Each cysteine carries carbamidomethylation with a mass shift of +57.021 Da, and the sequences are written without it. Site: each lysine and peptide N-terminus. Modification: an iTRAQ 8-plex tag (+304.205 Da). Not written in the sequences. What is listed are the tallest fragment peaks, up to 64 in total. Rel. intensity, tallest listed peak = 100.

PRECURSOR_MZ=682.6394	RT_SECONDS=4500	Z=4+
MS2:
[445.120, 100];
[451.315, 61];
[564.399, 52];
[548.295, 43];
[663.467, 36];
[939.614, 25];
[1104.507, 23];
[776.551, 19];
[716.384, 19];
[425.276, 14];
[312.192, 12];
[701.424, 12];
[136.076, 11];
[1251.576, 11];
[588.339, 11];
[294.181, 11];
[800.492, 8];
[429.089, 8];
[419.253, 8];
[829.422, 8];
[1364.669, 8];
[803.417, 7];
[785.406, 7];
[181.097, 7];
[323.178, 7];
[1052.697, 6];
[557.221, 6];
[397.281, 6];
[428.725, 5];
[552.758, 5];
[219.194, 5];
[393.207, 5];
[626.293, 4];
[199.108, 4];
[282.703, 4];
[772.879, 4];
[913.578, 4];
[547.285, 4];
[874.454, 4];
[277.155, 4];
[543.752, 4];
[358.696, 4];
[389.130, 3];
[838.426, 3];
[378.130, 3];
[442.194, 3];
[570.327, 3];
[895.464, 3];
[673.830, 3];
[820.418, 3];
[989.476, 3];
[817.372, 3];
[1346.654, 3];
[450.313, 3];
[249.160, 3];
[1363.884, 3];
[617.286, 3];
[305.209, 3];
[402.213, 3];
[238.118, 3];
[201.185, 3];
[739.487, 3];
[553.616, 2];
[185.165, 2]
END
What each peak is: 136.076 (imm(Y)); 181.097 (internal PT-H2O); 199.108 (internal PT); 249.160 (internal IY-CO); 277.155 (internal IY); 282.703 (y2++); 294.181 (internal LPT-H2O); 305.209 (cleaved tag); 312.192 (internal LPT); 378.130 (internal DDF); 389.130 (internal SADD); 419.253 (b1); 425.276 (internal LPTL); 442.194 (internal PASAD); 451.315 (y1); 548.295 (b2); 557.221 (internal PASADD); 564.399 (y2); 588.339 (internal PTLIY); 663.467 (y3); 701.424 (internal PTLIYI); 716.384 (b4); 776.551 (y4); 785.406 (b5-H2O); 803.417 (b5); 874.454 (b6); 939.614 (y5); 989.476 (b7); 1052.697 (y6); 1104.507 (b8); 1251.576 (b9); 1346.654 (b10-H2O); 1363.884 (y9); 1364.669 (b10)
Candidate sequences:
* NEPASADDFLPTLIYIVLK (very strong, 99%)
Mods: only the fixed ones
Molecular formula: C113[13C]14H203N27[15N]2O36
Theoretical neutral mass: 2726.5356 Da
Cleavages seen: 15 of 18
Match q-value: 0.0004
Source protein: RAB guanine nucleotide exchange factor 1 (Rabgef1, A0A8I6ABA8)
Measured neutral mass: 2726.528 Da
Residues whose order the peaks leave open: P3-A4, P11-L13

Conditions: Sample: Rattus rattus. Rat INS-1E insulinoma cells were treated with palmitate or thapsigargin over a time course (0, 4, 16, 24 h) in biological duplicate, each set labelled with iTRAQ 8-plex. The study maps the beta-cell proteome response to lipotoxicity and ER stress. Recorded for this sample: material: INS-1E insulinoma cells; strain: INS-1E. Enzyme used for proteolysis: trypsin. Mass spectrometer: LTQ Orbitrap Velos. Fragmentation method: HCD.